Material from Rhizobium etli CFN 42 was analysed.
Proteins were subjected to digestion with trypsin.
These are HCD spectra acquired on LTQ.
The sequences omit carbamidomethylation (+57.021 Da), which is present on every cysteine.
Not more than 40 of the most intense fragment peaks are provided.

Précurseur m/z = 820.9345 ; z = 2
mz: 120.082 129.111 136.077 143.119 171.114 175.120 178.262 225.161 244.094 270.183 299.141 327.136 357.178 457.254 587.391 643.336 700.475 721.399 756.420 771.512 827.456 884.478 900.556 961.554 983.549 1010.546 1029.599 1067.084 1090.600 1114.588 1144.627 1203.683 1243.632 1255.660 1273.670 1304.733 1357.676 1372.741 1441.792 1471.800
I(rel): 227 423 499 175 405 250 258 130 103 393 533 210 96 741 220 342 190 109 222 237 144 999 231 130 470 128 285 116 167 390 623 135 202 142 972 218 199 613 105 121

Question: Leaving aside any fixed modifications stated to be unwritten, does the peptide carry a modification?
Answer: No modification to report.

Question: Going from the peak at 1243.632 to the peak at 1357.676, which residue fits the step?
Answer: Gap: 114.044 | Match: asparagine (N) | Residue mass: 114.043

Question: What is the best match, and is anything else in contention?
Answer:
* AVLNEMVGALWPANR 99%

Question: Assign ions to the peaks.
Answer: a2 143.119, b2 171.114, y1 175.120, internal-LNE 357.178, y4 457.254, y5 643.336, y6 756.420, y7 827.456, y8 884.478, y9 983.549, y10 1114.588, y11 1243.632, y12 1357.676
Likely also present: VAVVEDEEALSVLLR, charge 2, m/z 821.46; its peaks: b3 270.183, y5 587.391, y6 700.475, y7 771.512, y8 900.556, y9 1029.599, y10 1144.627, y11 1273.670, y12 1372.741, y13 1471.800